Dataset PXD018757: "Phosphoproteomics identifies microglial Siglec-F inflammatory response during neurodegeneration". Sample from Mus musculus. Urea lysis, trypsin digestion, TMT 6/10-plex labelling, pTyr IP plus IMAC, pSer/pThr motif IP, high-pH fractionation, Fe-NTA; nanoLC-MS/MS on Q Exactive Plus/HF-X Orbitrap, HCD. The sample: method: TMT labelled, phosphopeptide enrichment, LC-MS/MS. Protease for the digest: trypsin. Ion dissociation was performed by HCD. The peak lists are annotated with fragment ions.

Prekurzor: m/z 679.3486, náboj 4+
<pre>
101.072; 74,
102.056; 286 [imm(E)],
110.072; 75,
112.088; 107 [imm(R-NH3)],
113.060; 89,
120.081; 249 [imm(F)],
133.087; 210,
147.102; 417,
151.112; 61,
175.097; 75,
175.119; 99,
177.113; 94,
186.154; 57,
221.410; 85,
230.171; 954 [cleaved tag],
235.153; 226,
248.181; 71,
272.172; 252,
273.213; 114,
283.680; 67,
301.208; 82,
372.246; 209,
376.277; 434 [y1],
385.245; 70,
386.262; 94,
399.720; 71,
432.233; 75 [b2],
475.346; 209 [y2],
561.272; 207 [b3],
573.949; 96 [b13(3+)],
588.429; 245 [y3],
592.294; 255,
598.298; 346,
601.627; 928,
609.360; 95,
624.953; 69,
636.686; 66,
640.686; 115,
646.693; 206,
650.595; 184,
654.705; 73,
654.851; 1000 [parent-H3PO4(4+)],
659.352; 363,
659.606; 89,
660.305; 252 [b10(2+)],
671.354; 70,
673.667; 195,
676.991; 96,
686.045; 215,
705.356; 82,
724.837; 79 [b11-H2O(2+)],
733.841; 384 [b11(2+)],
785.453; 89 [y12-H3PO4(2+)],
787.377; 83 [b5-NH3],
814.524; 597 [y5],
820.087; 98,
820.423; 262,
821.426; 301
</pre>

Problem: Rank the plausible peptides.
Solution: [+229.1629]-DSESRNENASFPRT[+79.9663]PELVK[+229.1629]
Match confidence: high

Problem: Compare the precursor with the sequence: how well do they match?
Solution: The error is +6.4 ppm, given a calculated m/z of 679.3442.

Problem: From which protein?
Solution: Reticulon-4 (Rtn4, Q99P72), residues 417 to 435.